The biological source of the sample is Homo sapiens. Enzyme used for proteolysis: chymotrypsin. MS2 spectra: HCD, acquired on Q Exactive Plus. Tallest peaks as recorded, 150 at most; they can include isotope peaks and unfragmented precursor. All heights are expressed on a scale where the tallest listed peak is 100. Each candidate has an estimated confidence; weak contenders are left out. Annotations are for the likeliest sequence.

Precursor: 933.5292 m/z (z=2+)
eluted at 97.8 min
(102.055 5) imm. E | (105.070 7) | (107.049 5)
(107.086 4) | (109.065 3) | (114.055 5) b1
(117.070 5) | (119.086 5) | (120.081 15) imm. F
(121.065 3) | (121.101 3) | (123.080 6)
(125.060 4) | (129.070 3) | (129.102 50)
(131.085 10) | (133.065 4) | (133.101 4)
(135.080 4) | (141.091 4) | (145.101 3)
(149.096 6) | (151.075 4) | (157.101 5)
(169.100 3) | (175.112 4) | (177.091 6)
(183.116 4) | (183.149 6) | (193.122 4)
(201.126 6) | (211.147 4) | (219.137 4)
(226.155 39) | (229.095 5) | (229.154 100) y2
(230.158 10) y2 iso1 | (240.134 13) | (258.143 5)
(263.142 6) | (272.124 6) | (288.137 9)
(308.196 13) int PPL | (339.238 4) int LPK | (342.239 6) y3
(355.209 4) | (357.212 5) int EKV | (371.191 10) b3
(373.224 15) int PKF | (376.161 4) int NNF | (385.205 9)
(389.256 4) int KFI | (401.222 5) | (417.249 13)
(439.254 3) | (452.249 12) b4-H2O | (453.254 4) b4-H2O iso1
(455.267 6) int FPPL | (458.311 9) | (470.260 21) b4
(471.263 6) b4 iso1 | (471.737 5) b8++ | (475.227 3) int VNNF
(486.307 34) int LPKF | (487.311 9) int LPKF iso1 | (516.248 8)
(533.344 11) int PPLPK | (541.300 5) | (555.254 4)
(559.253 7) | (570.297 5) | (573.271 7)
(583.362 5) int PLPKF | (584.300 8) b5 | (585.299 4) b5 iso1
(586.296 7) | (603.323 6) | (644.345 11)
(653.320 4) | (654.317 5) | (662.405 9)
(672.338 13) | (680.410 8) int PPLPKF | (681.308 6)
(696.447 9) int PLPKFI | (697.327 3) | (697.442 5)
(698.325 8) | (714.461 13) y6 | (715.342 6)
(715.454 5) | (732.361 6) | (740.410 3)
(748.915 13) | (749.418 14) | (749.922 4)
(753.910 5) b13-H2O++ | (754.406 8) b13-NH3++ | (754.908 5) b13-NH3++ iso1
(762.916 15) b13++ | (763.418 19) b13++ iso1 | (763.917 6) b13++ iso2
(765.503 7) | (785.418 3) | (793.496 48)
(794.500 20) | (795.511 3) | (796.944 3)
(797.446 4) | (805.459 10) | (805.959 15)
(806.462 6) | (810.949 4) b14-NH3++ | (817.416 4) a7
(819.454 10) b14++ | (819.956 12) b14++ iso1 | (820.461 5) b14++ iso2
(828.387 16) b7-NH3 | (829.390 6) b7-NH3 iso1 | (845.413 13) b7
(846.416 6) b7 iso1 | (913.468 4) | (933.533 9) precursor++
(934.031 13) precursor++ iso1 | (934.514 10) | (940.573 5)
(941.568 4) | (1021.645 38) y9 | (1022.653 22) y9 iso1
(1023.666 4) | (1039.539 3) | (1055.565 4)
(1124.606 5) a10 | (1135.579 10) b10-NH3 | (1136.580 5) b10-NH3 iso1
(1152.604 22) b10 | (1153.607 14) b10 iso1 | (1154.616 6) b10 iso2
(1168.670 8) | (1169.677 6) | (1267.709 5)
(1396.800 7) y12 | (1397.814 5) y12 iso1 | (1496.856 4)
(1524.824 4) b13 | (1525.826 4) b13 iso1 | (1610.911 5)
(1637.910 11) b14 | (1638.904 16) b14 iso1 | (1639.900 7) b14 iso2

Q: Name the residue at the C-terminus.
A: Leucine or isoleucine, i.e. L/I.

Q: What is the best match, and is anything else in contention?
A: (+42.01)-AEKVNNFPPLPKFIPL
Est. probability: 0.99
Alternative assignments: none

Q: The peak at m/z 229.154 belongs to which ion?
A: It is y2 at m/z 229.154: the last 2 residues (PL), charge 1+.